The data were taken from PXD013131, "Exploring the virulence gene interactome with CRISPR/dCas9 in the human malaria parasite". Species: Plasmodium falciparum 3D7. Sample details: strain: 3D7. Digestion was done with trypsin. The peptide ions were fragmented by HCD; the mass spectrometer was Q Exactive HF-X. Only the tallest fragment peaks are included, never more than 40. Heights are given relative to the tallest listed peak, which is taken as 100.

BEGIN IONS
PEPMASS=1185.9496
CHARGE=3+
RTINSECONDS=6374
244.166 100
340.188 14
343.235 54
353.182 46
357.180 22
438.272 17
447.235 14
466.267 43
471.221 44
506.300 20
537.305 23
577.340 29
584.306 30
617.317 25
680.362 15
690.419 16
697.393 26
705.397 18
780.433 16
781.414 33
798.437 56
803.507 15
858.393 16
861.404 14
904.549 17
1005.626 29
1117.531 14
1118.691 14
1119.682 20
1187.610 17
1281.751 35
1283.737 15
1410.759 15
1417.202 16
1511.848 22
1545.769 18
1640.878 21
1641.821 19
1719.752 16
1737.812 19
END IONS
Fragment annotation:
ion	m/z
y2+	244.166
y3+	343.235
y4+	506.300
y5+	577.340
y6+	690.419
y7+	803.507
y8+	904.549
y10+	1118.691
y11+	1281.751
y13+	1511.848
y14+	1640.878
b4+	471.221
b5+	584.306
b6+	697.393
b7+	798.437
b6-NH3+	680.362
b7-H2O+	780.433
b7-NH3+	781.414
int(LNE)	357.180
Matches:
- NLNEILTPQTVSETDFIETEYLTTLIAYVPK	99%
Modifications: none
Elemental formula: C162H255N35O54
Precursor mass error: -0.4 ppm
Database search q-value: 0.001
Measured neutral mass: 3554.827 Da